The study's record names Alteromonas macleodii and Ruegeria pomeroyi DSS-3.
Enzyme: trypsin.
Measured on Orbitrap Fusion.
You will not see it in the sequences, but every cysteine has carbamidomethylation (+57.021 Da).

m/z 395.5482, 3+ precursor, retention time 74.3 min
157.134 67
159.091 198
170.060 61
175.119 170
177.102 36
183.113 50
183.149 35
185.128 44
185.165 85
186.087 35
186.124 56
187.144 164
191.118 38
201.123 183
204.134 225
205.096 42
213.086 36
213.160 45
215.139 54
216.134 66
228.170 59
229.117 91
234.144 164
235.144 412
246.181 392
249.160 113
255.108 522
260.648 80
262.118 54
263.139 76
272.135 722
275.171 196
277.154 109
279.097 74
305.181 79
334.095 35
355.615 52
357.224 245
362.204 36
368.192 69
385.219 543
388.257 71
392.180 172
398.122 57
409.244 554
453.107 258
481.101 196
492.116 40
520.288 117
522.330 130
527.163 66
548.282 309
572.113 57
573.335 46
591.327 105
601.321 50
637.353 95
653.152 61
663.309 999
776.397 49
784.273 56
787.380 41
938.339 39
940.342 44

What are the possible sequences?
DRLYDIYVK, 99%

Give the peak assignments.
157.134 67 ?
159.091 198 ?
170.060 61 ?
175.119 170 ?
177.102 36 ?
183.113 50 ?
183.149 35 ?
185.128 44 ?
185.165 85 ?
186.087 35 ?
186.124 56 ?
187.144 164 ?
191.118 38 ?
201.123 183 internal DI-28
204.134 225 ?
205.096 42 ?
213.086 36 ?
213.160 45 ?
215.139 54 ?
216.134 66 ?
228.170 59 y2-18
229.117 91 internal DI
234.144 164 ?
235.144 412 internal YV-28
246.181 392 y2
249.160 113 internal LY-28
255.108 522 b2-17
260.648 80 ?
262.118 54 ?
263.139 76 internal YV
272.135 722 b2
275.171 196 ?
277.154 109 internal LY
279.097 74 internal YD
305.181 79 ?
334.095 35 ?
355.615 52 ?
357.224 245 a3
362.204 36 ?
368.192 69 b3-17
385.219 543 b3
388.257 71 ?
392.180 172 internal LYD
398.122 57 ?
409.244 554 y3
453.107 258 ?
481.101 196 ?
492.116 40 ?
520.288 117 a4
522.330 130 y4
527.163 66 ?
548.282 309 b4
572.113 57 ?
573.335 46 ?
591.327 105 ?
601.321 50 ?
637.353 95 y5
653.152 61 ?
663.309 999 b5
776.397 49 b6
784.273 56 ?
787.380 41 ?
938.339 39 ?
940.342 44 ?

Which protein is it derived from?
ATP-dependent Clp protease proteolytic subunit (clpP, Q5LUQ0, Ruegeria pomeroyi), residues 157 to 165.